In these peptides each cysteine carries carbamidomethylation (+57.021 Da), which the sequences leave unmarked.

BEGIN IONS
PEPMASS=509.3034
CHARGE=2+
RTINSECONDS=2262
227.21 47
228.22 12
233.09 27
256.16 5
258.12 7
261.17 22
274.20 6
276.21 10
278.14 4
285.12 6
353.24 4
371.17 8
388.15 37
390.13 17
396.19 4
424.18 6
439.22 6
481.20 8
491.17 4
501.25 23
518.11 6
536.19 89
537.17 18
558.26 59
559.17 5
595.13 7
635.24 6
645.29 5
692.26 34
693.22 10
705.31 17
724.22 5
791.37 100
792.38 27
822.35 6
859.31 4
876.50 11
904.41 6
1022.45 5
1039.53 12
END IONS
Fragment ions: b2 at 227.21, y2-H2O at 258.12, y2 at 276.21, y7++ at 396.19, y3 at 439.22, parent-NH3++ at 501.25, y4-H2O at 518.11, y4 at 536.19, y4 isotope at 537.17, y5 at 635.24, y6 at 692.26, y6 isotope at 693.22, y7 at 791.37, y7 isotope at 792.38, y8 at 904.41
Top hit: LIVGVPYEK
Match probability: 0.99
Theoretical neutral mass: 1016.5906 Da
Bonds covered: 7 of 8
Precursor neutral mass: 1016.592 Da
Order taken from the database: E8-K9

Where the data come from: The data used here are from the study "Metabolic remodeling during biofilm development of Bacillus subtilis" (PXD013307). Species of origin: Bacillus subtilis subsp. subtilis NCIB 3610 = ATCC 6051 = DSM 10. Proteins were subjected to digestion with trypsin. The technique used to fragment the peptides was HCD. Low-resolution MS/MS; allow 0.5 m/z on fragment masses.